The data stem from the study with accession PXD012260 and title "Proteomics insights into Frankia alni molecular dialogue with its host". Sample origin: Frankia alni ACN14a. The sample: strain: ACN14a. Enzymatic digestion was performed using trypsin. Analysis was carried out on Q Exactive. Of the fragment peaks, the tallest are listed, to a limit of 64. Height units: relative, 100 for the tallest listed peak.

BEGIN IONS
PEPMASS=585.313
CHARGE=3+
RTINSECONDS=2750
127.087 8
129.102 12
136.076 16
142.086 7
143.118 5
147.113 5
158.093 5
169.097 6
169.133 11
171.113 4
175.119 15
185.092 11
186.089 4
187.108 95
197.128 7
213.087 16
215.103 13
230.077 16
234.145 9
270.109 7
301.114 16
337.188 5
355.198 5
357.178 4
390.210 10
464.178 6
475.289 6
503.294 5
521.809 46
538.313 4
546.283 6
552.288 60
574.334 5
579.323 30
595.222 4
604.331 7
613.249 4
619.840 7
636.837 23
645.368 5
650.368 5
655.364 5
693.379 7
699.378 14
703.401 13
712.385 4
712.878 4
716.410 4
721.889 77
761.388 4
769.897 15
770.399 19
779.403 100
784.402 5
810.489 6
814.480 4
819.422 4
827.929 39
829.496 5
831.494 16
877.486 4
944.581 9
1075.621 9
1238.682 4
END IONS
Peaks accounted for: 143.118 is internal-GL-CO, 158.093 is y1-NH3, 169.133 is a2, 171.113 is internal-GL, 175.119 is y1, 185.092 is internal-PD-CO, 197.128 is b2, 213.087 is internal-PD, 270.109 is internal-PDG, 390.210 is y4, 503.294 is y5, 521.809 is y11++, 546.283 is b11-H2O++, 552.288 is y17+++, 574.334 is y6, 579.323 is y12++, 613.249 is internal-PDGLDD, 636.837 is y13++, 645.368 is y7, 693.379 is y14++, 699.378 is y8-NH3, 712.878 is y15-H2O++, 716.410 is y8, 721.889 is y15++, 770.399 is y16-H2O++, 779.403 is y16++, 819.422 is y17-NH3++, 827.929 is y17++, 829.496 is y9
Candidate: VPDGLDDGRLAAAIGASR (very high)
Elemental formula: C73H124N24O26
From protein: Uncharacterized protein (FRAAL1481, Q0RQN6)
Residues: 15-32
Protein's organism: Frankia alni
Measured neutral mass: 1752.917 Da
Order taken from the database: G8-R9, G15-S17